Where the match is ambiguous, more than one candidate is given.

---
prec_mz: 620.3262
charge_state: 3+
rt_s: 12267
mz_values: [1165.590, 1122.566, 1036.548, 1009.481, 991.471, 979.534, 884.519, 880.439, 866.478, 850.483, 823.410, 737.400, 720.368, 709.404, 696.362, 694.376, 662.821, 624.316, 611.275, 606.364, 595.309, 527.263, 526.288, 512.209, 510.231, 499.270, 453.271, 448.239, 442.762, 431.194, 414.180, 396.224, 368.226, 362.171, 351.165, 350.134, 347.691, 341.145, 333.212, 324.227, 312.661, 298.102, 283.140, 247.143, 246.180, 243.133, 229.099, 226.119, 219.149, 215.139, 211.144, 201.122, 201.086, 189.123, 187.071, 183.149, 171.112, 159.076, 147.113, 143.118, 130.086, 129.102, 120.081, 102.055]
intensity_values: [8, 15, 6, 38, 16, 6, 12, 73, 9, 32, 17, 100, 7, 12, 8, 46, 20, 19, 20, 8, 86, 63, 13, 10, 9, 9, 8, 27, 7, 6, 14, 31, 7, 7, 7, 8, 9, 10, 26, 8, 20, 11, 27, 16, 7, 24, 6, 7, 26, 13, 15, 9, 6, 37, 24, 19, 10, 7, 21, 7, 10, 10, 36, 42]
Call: MPGQLPILEGEVFDSVK 0.98
Modifications: none; Chemical formula: C84H135N19O26S; Share of listed intensity explained: 81%; Backbone bonds with an ion: 14 of 16; Protein match: Nucleoside diphosphate phosphatase ENTPD5 (ENTPD5, O75356); Taxon: Homo sapiens; Precursor neutral mass: 1857.957 Da; Residues the ladder does not order: M1-P2, G3-Q4
Interpreted peaks:
* 147.113 = y1 +K
* 246.180 = y2 +V
* 333.212 = y3 +S
* 448.239 = y4 +D
* 595.309 = y5 +F
* 694.376 = y6 +V
* 347.691 = y6^2
* 823.410 = y7 +E
* 880.439 = y8 +G
* 1009.481 = y9 +E
* 1122.566 = y10 +L
* 229.099 = b2 +MP
* 414.180 = b4 +GQ
* 527.263 = b5 +L
* 624.316 = b6 +P
* 737.400 = b7 +I
* 850.483 = b8 +L
* 979.534 = b9 +E
* 1036.548 = b10 +G
* 1165.590 = b11 +E
* 129.102 = y1-18
* 130.086 = y1-17
* 991.471 = y9-18
* 510.231 = b5-17
* 720.368 = b7-17
* 499.270 = a5
* 709.404 = a7
* 159.076 = int. EG-28
* 183.149 = int. LP-28
* 187.071 = int. EG
* 211.144 = int. LP
* 215.139 = int. LE-28
* 219.149 = int. VF-28
* 243.133 = int. LE
* 247.143 = int. VF
* 283.140 = int. PGQ
* 324.227 = int. LPI
* 350.134 = int. FDS
* 362.171 = int. VFD
* 396.224 = int. PGQL
* 453.271 = int. PILE
* 606.364 = int. PGQLPI
* 102.055 = immonium E
* 120.081 = immonium F

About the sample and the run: Taxon: Homo sapiens. The sample: material: colorectal tissue, microdissected cells (FFPE); clinical group: adenoma. Peptides were generated by digestion with trypsin. Fragmentation technique: HCD.